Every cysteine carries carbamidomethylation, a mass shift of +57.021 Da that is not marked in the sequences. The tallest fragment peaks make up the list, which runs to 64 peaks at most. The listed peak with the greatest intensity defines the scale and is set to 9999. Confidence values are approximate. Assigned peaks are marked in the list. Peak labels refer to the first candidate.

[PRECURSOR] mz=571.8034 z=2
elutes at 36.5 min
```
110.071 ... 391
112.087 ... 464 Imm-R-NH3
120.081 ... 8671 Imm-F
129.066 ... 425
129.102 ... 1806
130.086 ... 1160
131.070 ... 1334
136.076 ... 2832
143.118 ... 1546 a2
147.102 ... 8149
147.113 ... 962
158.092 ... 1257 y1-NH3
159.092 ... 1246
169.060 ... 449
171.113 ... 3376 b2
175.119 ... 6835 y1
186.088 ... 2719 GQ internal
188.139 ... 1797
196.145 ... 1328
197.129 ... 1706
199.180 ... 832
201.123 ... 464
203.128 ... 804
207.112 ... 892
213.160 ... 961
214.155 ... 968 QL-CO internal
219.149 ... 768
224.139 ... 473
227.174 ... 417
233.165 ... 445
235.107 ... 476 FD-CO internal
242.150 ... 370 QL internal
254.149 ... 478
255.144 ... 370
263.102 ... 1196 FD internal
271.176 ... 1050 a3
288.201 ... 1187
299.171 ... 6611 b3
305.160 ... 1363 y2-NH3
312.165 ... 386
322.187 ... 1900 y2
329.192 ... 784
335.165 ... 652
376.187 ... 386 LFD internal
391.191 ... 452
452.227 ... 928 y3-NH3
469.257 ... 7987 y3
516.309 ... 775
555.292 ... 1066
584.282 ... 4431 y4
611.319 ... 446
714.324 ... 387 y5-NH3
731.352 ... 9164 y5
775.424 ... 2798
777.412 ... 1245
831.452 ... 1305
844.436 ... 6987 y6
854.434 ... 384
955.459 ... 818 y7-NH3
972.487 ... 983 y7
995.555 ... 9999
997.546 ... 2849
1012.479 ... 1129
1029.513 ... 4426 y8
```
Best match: IGQLFDFFR
Confidence in the match: 50%
Also possible: LGQLFDFFR (confidence 50%)
Precursor neutral mass: 1141.592 Da

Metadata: Proteolysis was carried out with trypsin. Tandem mass spectra were obtained on Q Exactive.